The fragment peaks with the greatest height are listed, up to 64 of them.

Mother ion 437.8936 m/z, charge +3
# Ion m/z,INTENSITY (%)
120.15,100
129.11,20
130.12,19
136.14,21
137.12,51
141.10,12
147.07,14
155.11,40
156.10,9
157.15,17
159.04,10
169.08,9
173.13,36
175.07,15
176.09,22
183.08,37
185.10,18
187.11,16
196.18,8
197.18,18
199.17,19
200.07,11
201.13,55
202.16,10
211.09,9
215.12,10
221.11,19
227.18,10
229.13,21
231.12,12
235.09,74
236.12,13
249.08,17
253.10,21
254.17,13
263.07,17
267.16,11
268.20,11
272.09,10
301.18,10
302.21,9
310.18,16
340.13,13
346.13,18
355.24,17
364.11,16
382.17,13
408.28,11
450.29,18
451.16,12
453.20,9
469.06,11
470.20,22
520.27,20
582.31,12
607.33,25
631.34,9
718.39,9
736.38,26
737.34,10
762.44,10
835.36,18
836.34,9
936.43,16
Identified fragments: 120.15 immonium F, 201.13 a_2, 137.12 y_1-H2O, 155.11 y_1, 736.38 y_6, 607.33 y_5, 470.20 y_4 or b_8-H2O^2, 229.13 b_2, 835.36 y_7, 355.24 y_3, 936.43 y_8, 268.20 y_2, 737.34 y_6 isotope, 211.09 b_2-H2O, 453.20 y_4-NH3, 836.34 y_7 isotope
Sequence: LDFTVEHDSLK[+8.0142]
Estimated confidence: confident, 99%
Also possible: none found
Modified residues: a heavy SILAC label on K11 | Calculated mass: 1310.6598 Da | Mass error: -0.6 ppm | Explained intensity: 36% | Residues whose order the peaks leave open: L1-D2, H7-D8

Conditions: Taxon: Homo sapiens. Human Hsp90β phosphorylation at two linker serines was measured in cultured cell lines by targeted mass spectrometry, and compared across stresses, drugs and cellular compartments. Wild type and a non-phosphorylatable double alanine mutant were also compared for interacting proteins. Spectra were acquired on Orbitrap Fusion. Fragment m/z values are accurate only to about 0.5.